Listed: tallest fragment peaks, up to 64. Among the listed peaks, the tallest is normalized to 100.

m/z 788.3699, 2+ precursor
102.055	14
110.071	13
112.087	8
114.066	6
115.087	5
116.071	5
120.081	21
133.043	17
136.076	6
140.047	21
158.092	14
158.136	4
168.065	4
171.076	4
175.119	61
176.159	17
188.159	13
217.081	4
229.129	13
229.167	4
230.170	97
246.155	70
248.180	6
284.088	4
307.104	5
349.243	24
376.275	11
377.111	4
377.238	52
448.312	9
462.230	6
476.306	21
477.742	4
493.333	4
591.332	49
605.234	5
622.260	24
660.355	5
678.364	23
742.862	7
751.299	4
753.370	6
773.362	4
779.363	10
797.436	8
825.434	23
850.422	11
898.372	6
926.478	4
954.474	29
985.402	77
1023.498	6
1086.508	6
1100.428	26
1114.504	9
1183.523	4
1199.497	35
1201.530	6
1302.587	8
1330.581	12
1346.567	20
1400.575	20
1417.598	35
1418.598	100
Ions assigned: 230.170 -> whole tag, 985.402 -> y8, 246.155 -> y2, 175.119 -> y1, 377.238 -> b1, 591.332 -> b3, 1199.497 -> y10, 954.474 -> b6, 1100.428 -> y9, 349.243 -> a1, 622.260 -> y5, 678.364 -> b4, 825.434 -> b5, 476.306 -> b2, 120.081 -> immonium F, 133.043 -> immonium C(cam), 102.055 -> immonium E, 158.092 -> y1-17, 229.129 -> y2-17, 1330.581 -> b9, 779.363 -> parent-18^2+, 1114.504 -> b7, 448.312 -> a2, 112.087 -> immonium R-17, 797.436 -> a5, 1302.587 -> a9, 898.372 -> y7, 462.230 -> y4, 1086.508 -> a7, 1201.530 -> b8, 660.355 -> b4-18, 605.234 -> y5-17, 377.111 -> internal-EC[+57.0215]S, 926.478 -> a6, 217.081 -> internal-SE, 1183.523 -> b8-18, 751.299 -> y6
Potential peptides: {"[+229.1629]-FVDSFEC[+57.0215]SEAR": "99%"}
Modified residues: a TMT 6/10/11-plex tag on the N-terminus and carbamidomethylation on C7; Calculated monoisotopic mass: 1574.7238 Da; Precursor error: +0.9 ppm; Bond coverage: 10 of 10; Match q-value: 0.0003; From protein: Ig-like domain-containing protein (NEMVEDRAFT_v1g80685, A7RGL6); Position in protein: 283-293; Organism: Nematostella vectensis; Measured neutral mass: 1574.725 Da

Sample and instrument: The sample material stems from Nematostella vectensis. Experimental condition: material: decellularized mesoglea (extracellular matrix). The proteins were cleaved with trypsin. Data acquired on Q Exactive.